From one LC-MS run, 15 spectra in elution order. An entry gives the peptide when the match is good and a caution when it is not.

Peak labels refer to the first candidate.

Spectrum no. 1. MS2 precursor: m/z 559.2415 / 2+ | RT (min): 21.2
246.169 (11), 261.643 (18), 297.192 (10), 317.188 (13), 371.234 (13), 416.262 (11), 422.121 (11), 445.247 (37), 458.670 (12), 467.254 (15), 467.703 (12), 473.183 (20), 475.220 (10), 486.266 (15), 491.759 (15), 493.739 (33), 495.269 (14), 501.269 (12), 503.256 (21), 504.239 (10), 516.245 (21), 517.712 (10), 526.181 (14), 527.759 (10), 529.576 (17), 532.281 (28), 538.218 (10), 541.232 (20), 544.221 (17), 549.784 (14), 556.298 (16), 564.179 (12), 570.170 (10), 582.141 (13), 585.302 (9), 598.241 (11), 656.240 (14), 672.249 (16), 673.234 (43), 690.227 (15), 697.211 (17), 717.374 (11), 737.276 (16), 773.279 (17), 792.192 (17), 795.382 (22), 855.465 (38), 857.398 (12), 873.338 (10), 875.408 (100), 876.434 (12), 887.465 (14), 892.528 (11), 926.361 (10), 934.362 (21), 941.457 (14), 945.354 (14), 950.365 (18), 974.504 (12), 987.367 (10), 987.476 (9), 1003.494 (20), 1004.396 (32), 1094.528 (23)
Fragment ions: y3 +AAR at 317.188, y4 +Q at 445.247, y5 +E[Cation:Al] at 598.241, y9 at 1004.396, b6 at 673.234, y8-NH3^2 at 458.670, y9-NH3 at 987.367, b9-NH3 at 926.361
Best match: IADGYEQAAR with an aluminium ion in place of three protons (+23.958 Da); the site is not settled
Estimated probability: 40%
Next best: something unlisted, probability 60%
Measured neutral mass: 1116.468 Da

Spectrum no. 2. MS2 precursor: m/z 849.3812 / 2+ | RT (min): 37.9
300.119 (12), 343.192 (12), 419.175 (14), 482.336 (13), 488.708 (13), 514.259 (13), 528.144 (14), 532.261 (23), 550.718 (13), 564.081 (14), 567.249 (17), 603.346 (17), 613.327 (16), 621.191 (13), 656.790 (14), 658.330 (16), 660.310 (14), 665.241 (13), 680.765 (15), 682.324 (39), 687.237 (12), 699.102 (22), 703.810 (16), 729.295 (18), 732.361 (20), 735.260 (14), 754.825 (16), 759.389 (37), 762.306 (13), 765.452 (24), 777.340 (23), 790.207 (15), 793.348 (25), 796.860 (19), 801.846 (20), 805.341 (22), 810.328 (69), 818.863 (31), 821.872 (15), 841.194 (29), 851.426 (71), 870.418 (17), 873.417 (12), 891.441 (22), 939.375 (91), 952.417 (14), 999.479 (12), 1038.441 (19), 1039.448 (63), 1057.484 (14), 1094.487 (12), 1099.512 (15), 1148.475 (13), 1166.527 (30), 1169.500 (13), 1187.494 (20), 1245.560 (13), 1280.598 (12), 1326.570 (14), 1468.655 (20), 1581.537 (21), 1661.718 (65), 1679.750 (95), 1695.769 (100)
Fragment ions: y5 at 567.249, y7 +QN[Deamidated] at 810.328, y8 +E at 939.375, y9 +V at 1038.441, y10 +Q at 1166.527, b4 at 419.175, b5 +L at 532.261, b6 +Q at 660.310, b7 +V at 759.389, y6-NH3 at 665.241, y10-H2O at 1148.475, b3-H2O at 300.119, b5-H2O at 514.259, b8-H2O at 870.418, b9-NH3 at 999.479
Best match: ETSTLQVEQN[Deamidated]GDYGR
Estimated probability: 70%
Next best: something unlisted, probability 30%
Measured neutral mass: 1696.748 Da

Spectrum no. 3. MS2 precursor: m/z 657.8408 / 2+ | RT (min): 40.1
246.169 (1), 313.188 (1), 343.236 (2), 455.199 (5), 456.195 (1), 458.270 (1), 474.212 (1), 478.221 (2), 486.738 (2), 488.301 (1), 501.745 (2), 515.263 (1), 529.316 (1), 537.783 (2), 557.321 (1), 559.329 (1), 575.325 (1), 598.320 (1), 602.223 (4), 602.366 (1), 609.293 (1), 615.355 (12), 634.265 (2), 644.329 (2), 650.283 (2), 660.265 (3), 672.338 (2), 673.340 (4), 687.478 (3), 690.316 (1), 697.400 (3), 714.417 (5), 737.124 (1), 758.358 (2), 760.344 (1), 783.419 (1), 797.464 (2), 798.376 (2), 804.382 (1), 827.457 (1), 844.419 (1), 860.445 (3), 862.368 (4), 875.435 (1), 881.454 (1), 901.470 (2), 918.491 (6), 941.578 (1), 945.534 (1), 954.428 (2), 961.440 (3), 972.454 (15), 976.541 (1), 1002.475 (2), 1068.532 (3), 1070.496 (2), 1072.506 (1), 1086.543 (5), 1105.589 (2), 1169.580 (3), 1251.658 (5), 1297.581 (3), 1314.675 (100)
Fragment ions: y3 +PVK at 343.236, y4 +D at 458.270, y7 +N[Deamidated]GQ at 758.358, y9 +PF at 1002.475, y9^2 at 501.745, b5 at 557.321, b6 +N[Deamidated] at 672.338, b9 +GQD at 972.454, b9^2 at 486.738, b9-H2O at 954.428, b9-NH3^2 at 478.221, p at 1314.675
Best match: GRVPFN[Deamidated]GQDPVK
Estimated probability: 30%
Next best: GRVPFNGQ[Deamidated]DPVK, probability 5%; something unlisted, probability 65%
Positional isomers that this scan does not fully resolve.
Measured neutral mass: 1313.667 Da

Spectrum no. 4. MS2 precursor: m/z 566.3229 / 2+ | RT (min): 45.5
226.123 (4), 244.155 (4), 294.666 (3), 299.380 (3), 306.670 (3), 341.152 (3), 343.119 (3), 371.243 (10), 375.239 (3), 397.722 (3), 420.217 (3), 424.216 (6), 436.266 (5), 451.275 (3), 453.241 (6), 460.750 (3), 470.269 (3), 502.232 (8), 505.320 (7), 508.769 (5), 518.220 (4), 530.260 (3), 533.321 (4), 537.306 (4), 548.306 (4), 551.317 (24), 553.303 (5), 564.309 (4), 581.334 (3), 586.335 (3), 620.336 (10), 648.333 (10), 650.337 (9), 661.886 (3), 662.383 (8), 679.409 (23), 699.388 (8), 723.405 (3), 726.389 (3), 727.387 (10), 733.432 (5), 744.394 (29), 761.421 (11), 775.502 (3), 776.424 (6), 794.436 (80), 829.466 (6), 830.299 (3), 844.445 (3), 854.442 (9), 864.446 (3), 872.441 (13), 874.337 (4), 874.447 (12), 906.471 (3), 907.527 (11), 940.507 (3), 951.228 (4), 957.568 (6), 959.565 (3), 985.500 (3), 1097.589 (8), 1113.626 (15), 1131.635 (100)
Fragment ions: y4 at 551.317, y5 +K at 679.409, y6 +D at 794.436, y6^2 at 397.722, y7 +I at 907.527, b4 at 453.241, b5 +K at 581.334, b6 +Y at 744.394, b7 +Q at 872.441, y5-NH3 at 662.383, y6-H2O at 776.424, b5-NH3 at 564.309, b6-H2O at 726.389, b7-H2O at 854.442, p at 1131.635
Best match: [Glu->pyro-Glu]-ELIDKYQLK
Estimated probability: 70%
Next best: something unlisted, probability 30%
Measured neutral mass: 1130.631 Da

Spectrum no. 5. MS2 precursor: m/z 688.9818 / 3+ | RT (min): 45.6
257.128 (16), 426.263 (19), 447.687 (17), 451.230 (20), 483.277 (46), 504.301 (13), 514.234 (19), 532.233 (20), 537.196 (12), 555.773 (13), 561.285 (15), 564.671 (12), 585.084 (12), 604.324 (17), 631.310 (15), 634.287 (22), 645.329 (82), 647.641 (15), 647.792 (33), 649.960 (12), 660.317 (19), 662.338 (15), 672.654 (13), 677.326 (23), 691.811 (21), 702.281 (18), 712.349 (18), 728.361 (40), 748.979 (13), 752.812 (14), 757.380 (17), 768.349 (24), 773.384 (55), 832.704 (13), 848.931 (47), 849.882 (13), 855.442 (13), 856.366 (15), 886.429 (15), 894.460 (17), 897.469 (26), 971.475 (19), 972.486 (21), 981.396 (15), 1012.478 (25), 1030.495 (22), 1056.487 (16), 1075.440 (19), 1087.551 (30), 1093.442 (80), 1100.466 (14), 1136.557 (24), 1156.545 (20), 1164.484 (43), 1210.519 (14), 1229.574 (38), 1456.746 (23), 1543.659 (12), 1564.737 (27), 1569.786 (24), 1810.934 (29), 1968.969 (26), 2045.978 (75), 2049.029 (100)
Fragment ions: y5 at 483.277, y11 at 1093.442, y12 +A at 1164.484, b5 at 532.233, b6 +L at 645.329, b7 +Q at 773.384, b9 +QA at 972.486, y11-H2O at 1075.440, y14-NH3^2 at 702.281, b5-H2O at 514.234, b10-NH3 at 1012.478, b12-NH3 at 1156.545
Best match: TPM[Oxidation]SVLQQAGGSM[Dioxidation]MDGPGPR
Estimated probability: 20%
Next best: TPM[Oxidation]SVLQQAGGSMM[Dioxidation]DGPGPR, probability 20%; something unlisted, probability 60%
Positional isomers that this scan does not fully resolve.
Measured neutral mass: 2063.924 Da

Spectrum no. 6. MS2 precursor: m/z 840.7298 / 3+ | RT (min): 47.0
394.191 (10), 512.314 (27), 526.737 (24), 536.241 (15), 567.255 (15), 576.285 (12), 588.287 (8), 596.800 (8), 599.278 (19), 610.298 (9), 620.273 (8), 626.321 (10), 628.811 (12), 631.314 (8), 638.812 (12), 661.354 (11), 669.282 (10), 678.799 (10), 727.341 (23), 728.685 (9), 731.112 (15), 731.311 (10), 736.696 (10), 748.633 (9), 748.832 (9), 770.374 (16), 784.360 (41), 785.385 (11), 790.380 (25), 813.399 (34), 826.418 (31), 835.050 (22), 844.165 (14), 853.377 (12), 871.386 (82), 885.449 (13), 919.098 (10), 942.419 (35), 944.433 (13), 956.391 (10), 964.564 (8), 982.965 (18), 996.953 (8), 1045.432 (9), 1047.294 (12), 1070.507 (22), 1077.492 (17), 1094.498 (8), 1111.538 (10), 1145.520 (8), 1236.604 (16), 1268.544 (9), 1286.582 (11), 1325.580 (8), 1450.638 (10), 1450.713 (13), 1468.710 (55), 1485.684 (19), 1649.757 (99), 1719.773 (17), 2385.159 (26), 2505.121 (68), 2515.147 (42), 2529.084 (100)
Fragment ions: y5 at 599.278, y6 +Q at 727.341, y7 +G at 784.360, y8 +S at 871.386, y9 +A at 942.419, y10 +Q at 1070.507, y14 at 1485.684, b4 at 512.314, b13 at 1450.713, y8-H2O at 853.377, y10-H2O^2 at 526.737, y12-NH3 at 1268.544, b20-H2O^2 at 1077.492, p-NH3^3 at 835.050
Best match: RLLEGE[Methyl]DAHLSSQQASGQSYSSR
Estimated probability: 15%
Next best: RLLEGED[Methyl]AHLSSQQASGQSYSSR, probability 10%; something unlisted, probability 75%
Positional isomers that this scan does not fully resolve.
Measured neutral mass: 2519.168 Da

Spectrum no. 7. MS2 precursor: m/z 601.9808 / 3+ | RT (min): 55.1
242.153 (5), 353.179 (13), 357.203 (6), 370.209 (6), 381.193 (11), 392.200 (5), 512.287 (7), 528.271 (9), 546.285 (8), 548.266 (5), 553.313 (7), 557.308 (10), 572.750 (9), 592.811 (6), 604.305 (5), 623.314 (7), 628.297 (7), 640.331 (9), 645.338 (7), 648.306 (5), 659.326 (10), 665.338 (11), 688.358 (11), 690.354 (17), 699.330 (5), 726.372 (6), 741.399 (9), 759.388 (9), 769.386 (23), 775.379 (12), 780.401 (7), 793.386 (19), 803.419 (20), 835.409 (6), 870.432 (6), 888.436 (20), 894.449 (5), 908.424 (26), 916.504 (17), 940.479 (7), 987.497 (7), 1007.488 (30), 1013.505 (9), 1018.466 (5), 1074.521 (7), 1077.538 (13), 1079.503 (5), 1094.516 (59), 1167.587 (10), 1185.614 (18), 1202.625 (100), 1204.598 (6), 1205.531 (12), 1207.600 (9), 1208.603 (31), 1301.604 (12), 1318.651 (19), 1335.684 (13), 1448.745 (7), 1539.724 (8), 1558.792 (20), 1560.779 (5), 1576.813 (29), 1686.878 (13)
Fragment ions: y5 at 528.271, y6 +H at 665.338, y7 +Q at 793.386, y8 +D at 908.424, y9 +V at 1007.488, y10 +S at 1094.516, y11 +I at 1207.600, y11^2 at 604.305, y12 +Q at 1335.684, y13 +L at 1448.745, y14 +Q at 1576.813, y6-NH3 at 648.306, y7-H2O at 775.379, y12-NH3 at 1318.651, y12-H2O^2 at 659.326, y14-H2O at 1558.792, y14-NH3^2 at 780.401, y15-H2O at 1686.878, QQL internal at 370.209
Best match: VQQLQISVDQHGD[Dehydrated]NLK
Estimated probability: 75%
Next best: something unlisted, probability 25%
Measured neutral mass: 1802.921 Da

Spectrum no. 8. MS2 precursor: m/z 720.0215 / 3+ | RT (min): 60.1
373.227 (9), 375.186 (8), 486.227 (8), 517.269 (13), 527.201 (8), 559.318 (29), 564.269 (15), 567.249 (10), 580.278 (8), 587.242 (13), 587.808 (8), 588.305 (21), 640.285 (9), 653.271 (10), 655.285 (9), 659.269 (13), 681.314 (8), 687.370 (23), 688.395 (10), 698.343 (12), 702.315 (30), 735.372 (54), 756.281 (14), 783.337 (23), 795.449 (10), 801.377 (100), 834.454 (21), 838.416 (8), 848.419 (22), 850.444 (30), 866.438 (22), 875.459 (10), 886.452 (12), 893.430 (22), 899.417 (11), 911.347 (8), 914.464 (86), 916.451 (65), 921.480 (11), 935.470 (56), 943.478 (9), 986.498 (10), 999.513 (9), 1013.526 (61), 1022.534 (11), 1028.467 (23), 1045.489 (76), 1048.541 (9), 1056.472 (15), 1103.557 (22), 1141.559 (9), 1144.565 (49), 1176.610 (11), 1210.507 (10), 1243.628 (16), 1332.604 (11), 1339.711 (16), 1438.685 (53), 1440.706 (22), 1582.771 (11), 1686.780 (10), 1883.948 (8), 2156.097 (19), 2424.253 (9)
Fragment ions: y5 at 559.318, y6 +Q at 687.370, y8 +ND at 916.451, y9 +E at 1045.489, y10 +V at 1144.565, y11 +V at 1243.628, b6 at 702.315, b7 +V at 801.377, b8 +L at 914.464, b9 +V at 1013.526, y8-NH3 at 899.417, y9-NH3 at 1028.467, y10-NH3^2 at 564.269, y12-NH3 at 1339.711, y15-H2O^2 at 848.419
Best match: M[Oxidation]AKPEEVLVVENDQGEVVR picked at isotope +1
Estimated probability: 85%
Next best: something unlisted, probability 15%
Matched intensity: 46%
Measured neutral mass: 2157.043 Da (M+1 peak)

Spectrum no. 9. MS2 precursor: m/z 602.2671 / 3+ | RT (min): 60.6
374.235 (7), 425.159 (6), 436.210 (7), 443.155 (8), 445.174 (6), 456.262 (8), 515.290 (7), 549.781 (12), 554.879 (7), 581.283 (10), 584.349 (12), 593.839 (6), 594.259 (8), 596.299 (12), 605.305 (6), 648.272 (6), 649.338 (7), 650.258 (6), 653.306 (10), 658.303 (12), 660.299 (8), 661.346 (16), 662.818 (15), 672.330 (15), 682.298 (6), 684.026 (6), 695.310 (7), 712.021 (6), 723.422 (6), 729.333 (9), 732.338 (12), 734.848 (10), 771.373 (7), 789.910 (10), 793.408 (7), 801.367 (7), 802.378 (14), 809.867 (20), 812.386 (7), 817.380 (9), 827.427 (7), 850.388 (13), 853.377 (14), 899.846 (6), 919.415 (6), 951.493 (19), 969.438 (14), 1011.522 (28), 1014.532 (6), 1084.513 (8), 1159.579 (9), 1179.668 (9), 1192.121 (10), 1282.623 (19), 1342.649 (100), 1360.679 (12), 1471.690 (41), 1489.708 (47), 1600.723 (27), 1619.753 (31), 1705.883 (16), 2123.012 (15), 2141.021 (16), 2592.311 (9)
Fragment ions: no ion series assigned
Best match: no reliable match
Measured neutral mass: 1803.779 Da

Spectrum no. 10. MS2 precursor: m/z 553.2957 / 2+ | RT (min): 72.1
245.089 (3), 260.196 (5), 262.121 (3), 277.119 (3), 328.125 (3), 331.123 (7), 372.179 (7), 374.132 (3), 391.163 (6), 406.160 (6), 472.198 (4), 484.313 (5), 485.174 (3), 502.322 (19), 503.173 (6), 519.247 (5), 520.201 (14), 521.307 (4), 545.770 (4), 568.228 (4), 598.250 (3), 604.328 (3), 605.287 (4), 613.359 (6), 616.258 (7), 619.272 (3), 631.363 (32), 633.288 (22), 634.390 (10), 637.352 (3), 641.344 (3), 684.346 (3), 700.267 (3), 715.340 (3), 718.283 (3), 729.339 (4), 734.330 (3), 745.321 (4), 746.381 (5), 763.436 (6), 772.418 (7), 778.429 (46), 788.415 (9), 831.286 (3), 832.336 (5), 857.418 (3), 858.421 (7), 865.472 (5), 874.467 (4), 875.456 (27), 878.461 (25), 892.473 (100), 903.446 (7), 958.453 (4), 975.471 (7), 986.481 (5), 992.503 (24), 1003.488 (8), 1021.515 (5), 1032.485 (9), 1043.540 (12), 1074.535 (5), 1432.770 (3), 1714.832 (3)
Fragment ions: y2 +LK at 260.196, y4 +NF at 521.307, y5 +I at 634.390, y6 +E at 763.436, y7 +D at 878.461, y8 +N at 992.503, b4 at 472.198, y8-NH3 at 975.471
Best match: LNDEINFLK
Estimated probability: 90%
Precursor mass error: -4.2 ppm
Matched intensity: 15%
Measured neutral mass: 1104.577 Da

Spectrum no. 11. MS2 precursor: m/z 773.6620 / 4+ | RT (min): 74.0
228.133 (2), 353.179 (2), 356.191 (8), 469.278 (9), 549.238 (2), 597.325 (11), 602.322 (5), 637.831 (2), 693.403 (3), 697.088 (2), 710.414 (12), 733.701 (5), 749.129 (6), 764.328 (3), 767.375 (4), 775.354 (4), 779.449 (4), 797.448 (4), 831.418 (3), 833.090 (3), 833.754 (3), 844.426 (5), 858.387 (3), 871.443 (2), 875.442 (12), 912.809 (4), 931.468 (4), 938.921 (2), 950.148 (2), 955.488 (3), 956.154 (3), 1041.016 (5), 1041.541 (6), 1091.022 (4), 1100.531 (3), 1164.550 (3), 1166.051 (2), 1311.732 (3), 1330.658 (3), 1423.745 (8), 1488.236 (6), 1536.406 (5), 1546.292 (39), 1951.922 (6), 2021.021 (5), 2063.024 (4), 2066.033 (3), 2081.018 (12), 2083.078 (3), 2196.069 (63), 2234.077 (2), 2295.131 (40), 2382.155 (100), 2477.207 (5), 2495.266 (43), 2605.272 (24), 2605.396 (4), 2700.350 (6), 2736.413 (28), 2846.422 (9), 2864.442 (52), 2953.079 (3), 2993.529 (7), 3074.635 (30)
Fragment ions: no ion series assigned
Best match: not identified
Measured neutral mass: 3090.619 Da

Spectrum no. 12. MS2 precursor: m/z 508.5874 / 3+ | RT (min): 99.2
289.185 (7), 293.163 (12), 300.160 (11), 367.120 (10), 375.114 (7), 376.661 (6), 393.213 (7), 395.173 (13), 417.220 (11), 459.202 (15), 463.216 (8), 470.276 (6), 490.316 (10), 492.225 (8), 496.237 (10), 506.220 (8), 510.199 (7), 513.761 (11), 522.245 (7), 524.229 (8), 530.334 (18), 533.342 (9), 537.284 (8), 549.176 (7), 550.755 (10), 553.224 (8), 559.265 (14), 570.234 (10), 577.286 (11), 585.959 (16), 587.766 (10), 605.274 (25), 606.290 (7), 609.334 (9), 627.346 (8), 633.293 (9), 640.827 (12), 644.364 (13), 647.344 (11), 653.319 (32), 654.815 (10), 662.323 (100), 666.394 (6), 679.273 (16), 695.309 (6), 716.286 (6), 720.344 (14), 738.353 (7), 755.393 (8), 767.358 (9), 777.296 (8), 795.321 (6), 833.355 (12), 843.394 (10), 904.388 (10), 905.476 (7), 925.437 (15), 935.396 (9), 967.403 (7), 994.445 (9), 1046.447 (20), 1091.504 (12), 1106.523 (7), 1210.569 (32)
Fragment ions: y3 +AAK at 289.185, y5 +LQ at 530.334, y6 +N at 644.364, y8 +E[Cation:Al]Q at 925.437, y8^2 at 463.216, y10^2 +EV at 577.286, y11 +G at 1210.569, y12^2 +L at 662.323, b9 at 994.445, y6-NH3 at 627.346, y7-NH3 at 755.393, y12-H2O^2 at 653.319
Best match: SLLGEVEQNLQAAK + an aluminium ion in place of three protons (+23.958 Da) (site open)
Estimated probability: 90%
Measured neutral mass: 1522.740 Da

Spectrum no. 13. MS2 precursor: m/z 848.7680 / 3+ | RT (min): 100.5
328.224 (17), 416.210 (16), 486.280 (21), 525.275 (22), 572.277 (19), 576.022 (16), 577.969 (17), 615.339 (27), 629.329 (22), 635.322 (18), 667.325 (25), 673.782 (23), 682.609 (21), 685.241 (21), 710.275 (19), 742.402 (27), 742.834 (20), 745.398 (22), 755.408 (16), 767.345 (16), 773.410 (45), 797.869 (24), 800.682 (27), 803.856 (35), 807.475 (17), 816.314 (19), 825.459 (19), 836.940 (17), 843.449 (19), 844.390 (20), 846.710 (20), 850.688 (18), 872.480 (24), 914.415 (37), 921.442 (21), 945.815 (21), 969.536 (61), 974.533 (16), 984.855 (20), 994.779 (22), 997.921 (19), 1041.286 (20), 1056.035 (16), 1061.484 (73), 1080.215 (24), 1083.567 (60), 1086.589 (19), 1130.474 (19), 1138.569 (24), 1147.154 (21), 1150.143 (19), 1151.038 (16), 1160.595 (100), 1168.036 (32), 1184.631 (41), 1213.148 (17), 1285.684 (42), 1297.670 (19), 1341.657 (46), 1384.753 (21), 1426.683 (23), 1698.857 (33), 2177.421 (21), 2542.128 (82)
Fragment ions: y7 at 773.410, y8 +V at 872.480, y9 +P at 969.536, y10 +N at 1083.567, y11 +T at 1184.631, y12 +T at 1285.684, y13 +V at 1384.753, y14^2 +V at 742.402, b3 +TIL at 328.224, b9 at 914.415, b10 +F at 1061.484, y7-H2O at 755.408, VTTN internal at 416.210
Best match: TILNDDGGQFVVTTNPVNNDGILK
Estimated probability: 90%
Precursor mass error: -1.8 ppm
Matched intensity: 28%
Measured neutral mass: 2543.282 Da

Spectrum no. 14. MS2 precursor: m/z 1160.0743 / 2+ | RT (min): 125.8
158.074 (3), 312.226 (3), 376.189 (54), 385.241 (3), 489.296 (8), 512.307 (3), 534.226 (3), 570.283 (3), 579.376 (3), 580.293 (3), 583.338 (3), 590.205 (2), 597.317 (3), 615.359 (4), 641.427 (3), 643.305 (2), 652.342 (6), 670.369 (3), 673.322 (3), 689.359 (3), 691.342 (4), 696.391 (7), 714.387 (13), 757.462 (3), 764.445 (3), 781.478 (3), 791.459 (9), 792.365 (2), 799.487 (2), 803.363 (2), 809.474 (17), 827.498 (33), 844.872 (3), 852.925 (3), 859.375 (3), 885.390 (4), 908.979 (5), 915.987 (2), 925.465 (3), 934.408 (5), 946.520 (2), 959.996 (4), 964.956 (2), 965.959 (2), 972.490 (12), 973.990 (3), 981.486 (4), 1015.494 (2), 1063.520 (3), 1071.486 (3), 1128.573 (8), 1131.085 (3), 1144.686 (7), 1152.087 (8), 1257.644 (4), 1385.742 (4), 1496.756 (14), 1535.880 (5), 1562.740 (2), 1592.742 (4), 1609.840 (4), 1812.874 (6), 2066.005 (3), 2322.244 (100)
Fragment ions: no ion series assigned
Best match: no reliable match
Measured neutral mass: 2318.134 Da

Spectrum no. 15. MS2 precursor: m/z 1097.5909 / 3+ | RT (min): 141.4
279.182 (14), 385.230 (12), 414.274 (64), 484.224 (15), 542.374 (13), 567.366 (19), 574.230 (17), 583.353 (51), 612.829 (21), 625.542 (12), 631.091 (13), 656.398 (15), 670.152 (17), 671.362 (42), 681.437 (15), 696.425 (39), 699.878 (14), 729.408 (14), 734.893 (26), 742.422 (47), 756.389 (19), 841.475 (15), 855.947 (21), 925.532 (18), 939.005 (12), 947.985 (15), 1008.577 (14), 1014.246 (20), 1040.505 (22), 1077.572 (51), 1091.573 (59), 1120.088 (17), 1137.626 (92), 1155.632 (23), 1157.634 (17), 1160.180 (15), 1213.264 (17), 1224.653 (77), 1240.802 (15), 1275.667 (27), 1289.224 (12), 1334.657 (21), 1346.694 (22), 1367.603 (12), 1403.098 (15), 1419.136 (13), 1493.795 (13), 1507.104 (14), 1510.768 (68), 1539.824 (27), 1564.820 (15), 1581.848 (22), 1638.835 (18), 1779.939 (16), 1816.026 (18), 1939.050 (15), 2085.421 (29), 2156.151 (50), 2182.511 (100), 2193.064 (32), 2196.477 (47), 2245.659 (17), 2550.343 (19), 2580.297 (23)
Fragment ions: y4 at 414.274, y6 +EQ at 671.362, y7 +A at 742.422, y8 +V at 841.475, y11 +PAQ at 1137.626, y12 +S at 1224.653, y12^2 at 612.829, y15 +GTQ at 1510.768, y16 +Q at 1638.835, b6 at 583.353, b7 +I at 696.425, b9 +TQ at 925.532, b11 +ET at 1155.632, b15 at 1581.848, b19 at 1939.050, y19-NH3^2 at 939.005, b15-NH3 at 1564.820, p-H2O^3 at 1091.573
Best match: LLDAGIITQETLEALAQGTQSPAQVAEQPAVK
Estimated probability: 90%
Precursor mass error: +3.1 ppm
Matched intensity: 42%
Measured neutral mass: 3289.751 Da

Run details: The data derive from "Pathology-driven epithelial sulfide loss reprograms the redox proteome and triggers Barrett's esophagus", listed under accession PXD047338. The sample material stems from Homo sapiens. Enzymatic digestion was performed using trypsin. Instrument = timsTOF Pro 2.